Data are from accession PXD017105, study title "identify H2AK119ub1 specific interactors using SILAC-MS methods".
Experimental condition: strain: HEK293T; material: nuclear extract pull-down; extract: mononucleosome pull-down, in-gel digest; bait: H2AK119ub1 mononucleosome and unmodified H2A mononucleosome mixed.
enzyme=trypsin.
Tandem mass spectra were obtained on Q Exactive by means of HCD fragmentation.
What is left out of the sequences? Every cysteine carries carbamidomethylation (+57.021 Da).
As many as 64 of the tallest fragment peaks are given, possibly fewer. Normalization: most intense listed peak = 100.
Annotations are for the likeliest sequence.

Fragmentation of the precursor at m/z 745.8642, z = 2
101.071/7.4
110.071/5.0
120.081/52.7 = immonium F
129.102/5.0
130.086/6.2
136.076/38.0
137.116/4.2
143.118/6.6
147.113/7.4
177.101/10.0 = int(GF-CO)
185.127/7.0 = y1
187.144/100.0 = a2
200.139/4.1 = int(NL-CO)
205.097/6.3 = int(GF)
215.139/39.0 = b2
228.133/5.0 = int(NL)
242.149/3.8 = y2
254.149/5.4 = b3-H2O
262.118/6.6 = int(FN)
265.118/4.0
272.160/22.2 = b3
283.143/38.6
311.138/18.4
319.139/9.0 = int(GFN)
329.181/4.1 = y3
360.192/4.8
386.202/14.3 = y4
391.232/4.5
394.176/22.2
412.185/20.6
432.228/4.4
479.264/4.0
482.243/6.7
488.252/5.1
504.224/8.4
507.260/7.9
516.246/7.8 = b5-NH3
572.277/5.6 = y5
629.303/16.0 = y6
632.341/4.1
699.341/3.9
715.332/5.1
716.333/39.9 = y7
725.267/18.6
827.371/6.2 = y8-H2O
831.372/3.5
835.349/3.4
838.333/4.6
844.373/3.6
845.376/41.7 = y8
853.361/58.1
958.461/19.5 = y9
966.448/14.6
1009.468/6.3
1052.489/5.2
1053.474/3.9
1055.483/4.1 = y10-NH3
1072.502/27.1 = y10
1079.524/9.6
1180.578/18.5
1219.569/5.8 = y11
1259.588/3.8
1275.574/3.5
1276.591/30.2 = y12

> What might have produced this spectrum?
TLGFNLESGWGSGR[+10.0083]
Match confidence: high, 99%

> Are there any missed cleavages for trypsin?
None present.

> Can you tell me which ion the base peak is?
The identity of the m/z 187.144 peak is a2: the first 2 residues (TL), charge 1+, minus CO.